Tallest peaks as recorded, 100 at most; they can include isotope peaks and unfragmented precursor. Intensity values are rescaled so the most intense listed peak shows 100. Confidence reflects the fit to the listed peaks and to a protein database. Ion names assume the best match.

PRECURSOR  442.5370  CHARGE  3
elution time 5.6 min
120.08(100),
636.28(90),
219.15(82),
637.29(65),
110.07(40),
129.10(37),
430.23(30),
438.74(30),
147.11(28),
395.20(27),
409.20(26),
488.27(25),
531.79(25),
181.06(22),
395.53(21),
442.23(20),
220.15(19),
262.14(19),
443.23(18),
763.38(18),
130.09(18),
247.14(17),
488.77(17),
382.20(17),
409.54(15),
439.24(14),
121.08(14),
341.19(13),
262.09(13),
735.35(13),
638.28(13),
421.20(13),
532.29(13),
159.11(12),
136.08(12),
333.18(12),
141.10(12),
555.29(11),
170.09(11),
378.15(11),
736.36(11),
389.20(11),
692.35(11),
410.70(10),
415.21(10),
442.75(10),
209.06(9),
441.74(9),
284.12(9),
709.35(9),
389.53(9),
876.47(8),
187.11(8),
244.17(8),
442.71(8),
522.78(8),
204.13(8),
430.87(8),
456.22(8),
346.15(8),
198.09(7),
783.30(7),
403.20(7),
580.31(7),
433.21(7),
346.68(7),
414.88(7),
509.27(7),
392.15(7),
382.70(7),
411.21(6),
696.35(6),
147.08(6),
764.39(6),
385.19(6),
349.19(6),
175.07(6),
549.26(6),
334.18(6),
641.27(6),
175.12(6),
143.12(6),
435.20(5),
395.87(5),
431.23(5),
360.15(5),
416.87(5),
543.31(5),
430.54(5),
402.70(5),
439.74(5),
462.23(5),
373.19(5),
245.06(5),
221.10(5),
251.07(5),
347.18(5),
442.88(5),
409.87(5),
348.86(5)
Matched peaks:
110.07  immonium H
129.10  y1-H2O
430.23  y4
147.11  y1
262.14  y2
130.09  y1-NH3
421.20  precursor-CH4SO³⁺
333.18  y3
783.30  b6
392.15  b6²⁺
334.18  y3 M+1
435.20  b4-CH4SO
431.23  y4 M+1
543.31  y5
221.10  b2-CH4SO
Rank 1: M[Oxidation]HVDM[Oxidation]HLPADK, 90%
PTMs: oxidation on M1 and oxidation on M5 | Calculated monoisotopic mass: 1324.5904 Da | Cleavages seen: 5 of 10 | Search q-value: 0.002 | Neutral mass: 1324.589 Da

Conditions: The sample was prepared from Scophthalmus maximus. Experimental condition: material: liver lipid droplets; time: 48 hours post-injection; treatment: PBS injection (control). Proteolysis was carried out with trypsin. Setup: Q Exactive HF, HCD.